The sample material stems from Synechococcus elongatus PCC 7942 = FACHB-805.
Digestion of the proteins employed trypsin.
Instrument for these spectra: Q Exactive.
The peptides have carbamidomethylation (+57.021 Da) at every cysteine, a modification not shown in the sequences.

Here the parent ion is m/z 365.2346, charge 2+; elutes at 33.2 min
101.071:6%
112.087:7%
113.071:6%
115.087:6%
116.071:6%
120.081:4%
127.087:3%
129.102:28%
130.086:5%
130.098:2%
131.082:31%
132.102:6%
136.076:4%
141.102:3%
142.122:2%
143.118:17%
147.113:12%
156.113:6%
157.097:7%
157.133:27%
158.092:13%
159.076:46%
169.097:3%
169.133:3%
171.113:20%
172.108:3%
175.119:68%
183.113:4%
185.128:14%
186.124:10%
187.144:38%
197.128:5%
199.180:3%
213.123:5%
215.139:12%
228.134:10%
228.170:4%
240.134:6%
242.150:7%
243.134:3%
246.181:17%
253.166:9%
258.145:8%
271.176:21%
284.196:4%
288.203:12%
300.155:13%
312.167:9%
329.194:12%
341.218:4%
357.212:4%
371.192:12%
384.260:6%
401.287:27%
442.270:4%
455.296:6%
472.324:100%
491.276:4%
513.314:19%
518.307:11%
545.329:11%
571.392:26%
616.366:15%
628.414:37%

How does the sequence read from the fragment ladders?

Neutral precursor mass: 728.455 Da, from m/z 365.2346 at charge 2+.

From a start of water plus a proton (19.018), the y ions read from the C-terminal end:
y1 175.119: +156.101 = R
y2 288.203: +113.084 = L/I
y3 401.287: +113.084 = L/I
y4 472.324: +71.037 = A
y5 571.392: +99.068 = V
y6 628.414: +57.022 = G
Gap from the last y ion to MH+: 101.05 = T

b ladder from the N-terminus, baseline proton = 1.007:
b2 159.076: +158.069 = a gap that may be A + S, or G + T (this step gives no order)
b3 258.145: +99.069 = V
b5 442.270: +184.125 = a gap that may be A + L/I (this step gives no order)
From the last b ion up to MH+ less water: 269.18 = a gap that may be L/I + R (this step gives no order)

Record: peptide TGVALIR, matched; mass 728.454 Da, calculated. The steps do not tell L from I, so the letters chosen there are not shown by the ladders.

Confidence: 99%
Peak identities: 112.09 is imm. R-NH3, 129.10 is int. GV-CO, 131.08 is a2, 143.12 is int. VA-CO, 157.10 is int. GV, 157.13 is int. AL-CO, 158.09 is y1-NH3, 159.08 is b2, 171.11 is int. VA, 175.12 is y1, 185.13 is int. AL, 228.13 is int. GVA, 240.13 is b3-H2O, 258.15 is b3, 271.18 is y2-NH3, 284.20 is int. VAL, 288.20 is y2, 341.22 is int. GVAL, 384.26 is y3-NH3, 401.29 is y3, 442.27 is b5, 455.30 is y4-NH3, 472.32 is y4, 571.39 is y5, 628.41 is y6